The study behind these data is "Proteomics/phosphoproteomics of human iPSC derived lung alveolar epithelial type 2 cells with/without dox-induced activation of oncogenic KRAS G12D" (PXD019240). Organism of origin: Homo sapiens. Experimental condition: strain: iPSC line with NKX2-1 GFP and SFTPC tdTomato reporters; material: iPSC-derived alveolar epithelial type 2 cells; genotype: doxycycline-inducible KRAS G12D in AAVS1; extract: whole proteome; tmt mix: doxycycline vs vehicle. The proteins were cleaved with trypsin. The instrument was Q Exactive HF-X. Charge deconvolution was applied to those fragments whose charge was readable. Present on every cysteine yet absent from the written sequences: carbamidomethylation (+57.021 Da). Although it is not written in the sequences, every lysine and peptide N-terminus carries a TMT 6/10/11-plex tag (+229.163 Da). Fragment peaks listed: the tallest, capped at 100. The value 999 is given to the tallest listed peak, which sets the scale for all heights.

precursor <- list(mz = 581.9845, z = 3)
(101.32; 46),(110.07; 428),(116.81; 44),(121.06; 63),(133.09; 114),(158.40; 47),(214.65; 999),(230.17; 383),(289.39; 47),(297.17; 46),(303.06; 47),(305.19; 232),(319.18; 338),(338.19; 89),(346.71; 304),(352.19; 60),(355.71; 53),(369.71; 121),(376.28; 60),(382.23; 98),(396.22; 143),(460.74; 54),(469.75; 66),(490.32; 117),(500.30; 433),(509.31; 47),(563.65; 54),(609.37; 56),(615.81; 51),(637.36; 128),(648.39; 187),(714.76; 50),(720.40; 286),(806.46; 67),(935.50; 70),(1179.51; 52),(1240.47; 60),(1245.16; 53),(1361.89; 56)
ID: VGNHTAEGTGTNK
Assignment confidence: confident
Modified residues: only the fixed ones
Chemical formula: C67[13C]8H124N20[15N]2O25
Matched intensity: 52%
Bond coverage: 8 of 12
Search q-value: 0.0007
Source protein: Double-stranded RNA-binding protein Staufen homolog 1 (STAU1, O95793)
Position in protein: 325-337
Observed mass: 1742.932 Da
Labelled peaks:
ion	m/z
H immonium	110.07
intact tag	230.17
b_4++	319.18
b_5++	369.71
y_1+	376.28
b_6-H2O++	396.22
b_7-H2O++	460.74
b_7++	469.75
y_2+	490.32
b_3+	500.30
a_4+	609.37
b_4+	637.36
y_4+	648.39
b_5-H2O+	720.40
y_6+	806.46
y_7+	935.50